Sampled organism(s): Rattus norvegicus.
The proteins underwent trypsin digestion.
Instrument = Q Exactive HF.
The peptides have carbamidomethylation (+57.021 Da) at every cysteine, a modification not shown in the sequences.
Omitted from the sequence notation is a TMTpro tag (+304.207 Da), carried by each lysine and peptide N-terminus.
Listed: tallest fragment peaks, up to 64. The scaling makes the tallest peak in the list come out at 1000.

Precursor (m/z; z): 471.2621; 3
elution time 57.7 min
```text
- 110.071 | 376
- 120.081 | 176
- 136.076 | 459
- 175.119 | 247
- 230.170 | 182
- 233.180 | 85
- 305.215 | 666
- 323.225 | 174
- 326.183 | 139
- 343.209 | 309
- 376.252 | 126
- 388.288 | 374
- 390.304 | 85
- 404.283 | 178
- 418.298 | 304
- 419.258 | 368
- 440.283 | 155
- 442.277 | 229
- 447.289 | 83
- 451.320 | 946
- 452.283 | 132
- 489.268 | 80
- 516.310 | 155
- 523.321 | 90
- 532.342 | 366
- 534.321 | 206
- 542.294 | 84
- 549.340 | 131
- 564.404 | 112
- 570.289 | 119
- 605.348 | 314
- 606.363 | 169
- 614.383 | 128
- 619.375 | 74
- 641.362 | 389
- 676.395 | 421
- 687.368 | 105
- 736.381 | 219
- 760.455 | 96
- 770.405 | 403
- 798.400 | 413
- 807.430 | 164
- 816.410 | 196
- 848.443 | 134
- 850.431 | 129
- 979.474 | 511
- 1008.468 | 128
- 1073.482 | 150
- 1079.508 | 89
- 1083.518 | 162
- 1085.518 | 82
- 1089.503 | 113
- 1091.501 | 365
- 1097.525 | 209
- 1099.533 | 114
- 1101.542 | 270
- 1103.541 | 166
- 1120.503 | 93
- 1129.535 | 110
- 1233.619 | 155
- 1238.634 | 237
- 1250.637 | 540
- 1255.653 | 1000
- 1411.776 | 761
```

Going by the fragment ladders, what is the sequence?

A neutral mass of 1410.764 Da follows from the precursor at m/z 471.2621 with charge 3+.

y ions in order from the C-terminus, measured from water plus a proton (19.018):
y1 175.119: +156.101 = R
y3 343.209: +168.090 = a gap consistent with A + P
y4 442.277: +99.068 = V
y6 736.381: +294.104 = a gap consistent with F + M(+15.99), or M + Y
MH+ minus the last y ion: 675.39 = an unassigned stretch

b-ion ladder, read starting at the N-terminus, from a single proton (1.007):
b1 376.252: +375.245 = A with the terminal +304.21
b2 447.289: +71.037 = A
b3 534.321: +87.032 = S
b5 676.395: +142.074 = perhaps A + A
b6 807.430: +131.035 = M

Joining the ladders at b 807.430 and y 442.277: 163.07 = Y

These steps get as far as AAS<gap 142.074>MYV<gap 168.090>R, leaving the gaps open.

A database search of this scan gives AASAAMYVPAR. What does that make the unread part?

Gap 142.074 -> AA (142.074)
Gap 168.090 -> PA (168.090)
The whole peptide comes to 1410.761 Da, against 1410.764 measured.

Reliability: 99%
Assigned peaks: 1411.776 = prec; 305.215 = cleaved tag; 136.076 = immonium Y; 676.395 = b5; 343.209 = y3; 175.119 = y1; 442.277 = y4; 736.381 = y6; 534.321 = b3; 807.430 = b6; 516.310 = b3-H2O; 326.183 = y3-NH3; 376.252 = b1; 447.289 = b2